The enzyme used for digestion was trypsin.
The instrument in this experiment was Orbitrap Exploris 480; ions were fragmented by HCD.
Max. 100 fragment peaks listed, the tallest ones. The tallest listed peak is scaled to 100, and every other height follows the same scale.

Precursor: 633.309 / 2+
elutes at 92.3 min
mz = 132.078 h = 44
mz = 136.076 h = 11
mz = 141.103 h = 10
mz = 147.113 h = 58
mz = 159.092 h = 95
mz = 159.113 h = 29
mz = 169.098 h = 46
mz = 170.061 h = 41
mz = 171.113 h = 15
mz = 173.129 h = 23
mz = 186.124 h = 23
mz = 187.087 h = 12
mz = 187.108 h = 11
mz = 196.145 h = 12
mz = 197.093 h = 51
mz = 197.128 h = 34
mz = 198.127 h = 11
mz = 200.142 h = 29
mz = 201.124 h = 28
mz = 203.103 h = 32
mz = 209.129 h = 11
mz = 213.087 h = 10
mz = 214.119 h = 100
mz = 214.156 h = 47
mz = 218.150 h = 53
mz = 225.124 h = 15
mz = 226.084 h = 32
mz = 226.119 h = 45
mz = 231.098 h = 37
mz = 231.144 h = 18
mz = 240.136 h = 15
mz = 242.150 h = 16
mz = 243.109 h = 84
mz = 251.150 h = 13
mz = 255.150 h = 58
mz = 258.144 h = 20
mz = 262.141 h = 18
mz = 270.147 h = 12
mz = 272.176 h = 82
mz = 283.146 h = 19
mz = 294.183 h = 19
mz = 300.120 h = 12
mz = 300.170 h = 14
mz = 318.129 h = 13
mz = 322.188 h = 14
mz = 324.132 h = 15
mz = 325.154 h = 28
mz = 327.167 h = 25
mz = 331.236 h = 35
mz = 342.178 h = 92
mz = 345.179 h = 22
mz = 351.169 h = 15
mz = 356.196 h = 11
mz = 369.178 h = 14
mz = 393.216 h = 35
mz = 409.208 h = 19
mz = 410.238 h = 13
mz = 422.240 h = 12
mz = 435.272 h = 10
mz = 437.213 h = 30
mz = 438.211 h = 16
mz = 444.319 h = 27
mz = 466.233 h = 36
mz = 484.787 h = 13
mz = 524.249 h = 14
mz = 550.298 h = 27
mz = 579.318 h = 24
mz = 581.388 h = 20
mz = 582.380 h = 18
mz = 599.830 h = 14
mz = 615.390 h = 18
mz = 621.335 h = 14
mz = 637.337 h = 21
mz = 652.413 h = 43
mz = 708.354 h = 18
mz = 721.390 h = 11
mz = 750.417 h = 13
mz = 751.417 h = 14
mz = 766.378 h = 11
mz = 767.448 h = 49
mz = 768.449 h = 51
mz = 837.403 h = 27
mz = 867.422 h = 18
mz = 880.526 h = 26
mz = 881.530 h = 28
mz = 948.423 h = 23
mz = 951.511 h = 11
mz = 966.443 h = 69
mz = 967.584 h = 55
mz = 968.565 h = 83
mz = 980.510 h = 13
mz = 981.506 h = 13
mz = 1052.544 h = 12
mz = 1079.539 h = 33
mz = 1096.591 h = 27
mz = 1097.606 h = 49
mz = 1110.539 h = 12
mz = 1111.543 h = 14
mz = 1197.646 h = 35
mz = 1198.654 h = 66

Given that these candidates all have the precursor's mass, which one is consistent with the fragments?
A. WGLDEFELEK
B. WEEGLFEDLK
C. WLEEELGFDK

C; WLEEELGFDK. In terms of matched b and y ions, the counts are 2 for A, 2 for B and 10 for C.

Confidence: high
Identified fragments:
y1+: 147.113
immonium W: 159.092
y2+: 262.141
a2+: 272.176
b2+: 300.170
y3+: 409.208
y4+: 466.233
y5+: 579.318
y6+: 708.354
y7+: 837.403
y8-H2O+: 948.423
y8+: 966.443
y9+: 1079.539
Probable second peptide in the scan: VNQIGSVTESIDAHLLAK, charge 3, m/z 632.35; its peaks: b2+ 214.119, y2+ 218.150, y3+ 331.236, b3+ 342.178, y4+ 444.319, y6+ 652.413, y7+ 767.448, y8+ 880.526, y11+ 1197.646